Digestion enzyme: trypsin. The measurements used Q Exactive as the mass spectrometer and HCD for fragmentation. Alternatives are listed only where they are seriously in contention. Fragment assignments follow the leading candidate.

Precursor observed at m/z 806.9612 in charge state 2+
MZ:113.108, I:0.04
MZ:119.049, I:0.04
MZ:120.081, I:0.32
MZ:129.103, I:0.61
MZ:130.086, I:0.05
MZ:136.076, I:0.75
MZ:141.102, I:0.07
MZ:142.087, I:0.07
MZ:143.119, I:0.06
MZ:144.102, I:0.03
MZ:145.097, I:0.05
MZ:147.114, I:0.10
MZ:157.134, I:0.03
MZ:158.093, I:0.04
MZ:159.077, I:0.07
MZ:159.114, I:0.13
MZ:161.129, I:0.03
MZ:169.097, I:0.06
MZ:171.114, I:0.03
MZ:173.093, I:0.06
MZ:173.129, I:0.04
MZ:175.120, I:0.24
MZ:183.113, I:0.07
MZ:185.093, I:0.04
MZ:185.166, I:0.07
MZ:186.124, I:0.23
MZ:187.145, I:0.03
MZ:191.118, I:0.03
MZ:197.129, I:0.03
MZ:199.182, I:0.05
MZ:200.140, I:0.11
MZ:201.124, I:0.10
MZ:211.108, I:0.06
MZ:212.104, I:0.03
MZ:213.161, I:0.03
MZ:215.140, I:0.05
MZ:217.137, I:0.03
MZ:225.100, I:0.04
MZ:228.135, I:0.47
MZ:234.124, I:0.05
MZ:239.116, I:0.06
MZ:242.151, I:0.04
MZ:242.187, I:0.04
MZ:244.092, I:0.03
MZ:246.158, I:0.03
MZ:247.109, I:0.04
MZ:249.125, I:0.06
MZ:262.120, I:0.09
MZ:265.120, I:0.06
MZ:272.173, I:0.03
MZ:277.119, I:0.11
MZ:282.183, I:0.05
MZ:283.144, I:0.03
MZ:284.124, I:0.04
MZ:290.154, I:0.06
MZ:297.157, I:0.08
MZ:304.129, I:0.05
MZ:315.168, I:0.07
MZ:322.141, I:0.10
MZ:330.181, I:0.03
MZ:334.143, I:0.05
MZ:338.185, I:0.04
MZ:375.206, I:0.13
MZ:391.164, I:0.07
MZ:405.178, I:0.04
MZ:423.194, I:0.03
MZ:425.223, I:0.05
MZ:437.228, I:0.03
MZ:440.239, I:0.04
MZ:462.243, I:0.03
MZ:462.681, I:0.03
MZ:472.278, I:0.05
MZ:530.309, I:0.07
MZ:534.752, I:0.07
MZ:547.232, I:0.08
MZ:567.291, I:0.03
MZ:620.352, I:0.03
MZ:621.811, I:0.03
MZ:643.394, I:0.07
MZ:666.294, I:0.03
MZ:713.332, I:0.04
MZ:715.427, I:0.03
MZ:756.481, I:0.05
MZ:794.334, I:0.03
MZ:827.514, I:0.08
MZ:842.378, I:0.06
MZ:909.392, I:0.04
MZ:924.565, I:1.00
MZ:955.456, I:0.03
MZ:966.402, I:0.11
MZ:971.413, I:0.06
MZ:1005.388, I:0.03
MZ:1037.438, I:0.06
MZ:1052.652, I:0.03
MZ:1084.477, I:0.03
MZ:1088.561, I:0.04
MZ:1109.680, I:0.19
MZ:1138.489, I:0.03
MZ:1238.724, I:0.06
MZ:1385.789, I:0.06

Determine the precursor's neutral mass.
Take the m/z, subtract 1.00728, multiply what remains by 2, and you get 1611.908 Da.

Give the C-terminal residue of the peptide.
R = arginine.

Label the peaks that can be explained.
| m/z | ion |
|---|---|
| 175.120 | y1 |
| 530.309 | y5 |
| 643.394 | y6 |
| 756.481 | y7 |
| 827.514 | y8 |
| 924.565 | y9 |
| 1052.652 | y10 |
| 1109.680 | y11 |
| 1238.724 | y12 |
| 1385.789 | y13 |
| 228.135 | b2 |
| 375.206 | b3 |
| 158.093 | y1-NH3 |
| 211.108 | b2-NH3 |
| 200.140 | a2 |
| 282.183 | internal PAI |
| 297.157 | internal EGK-H2O |
| 315.168 | internal EGK |
| 334.143 | internal FEG |
| 391.164 | internal NFE |
| 120.081 | immonium F |

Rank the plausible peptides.
INFEGKPAIIAANVR
Certainty: 0.90
Not ruled out: none in contention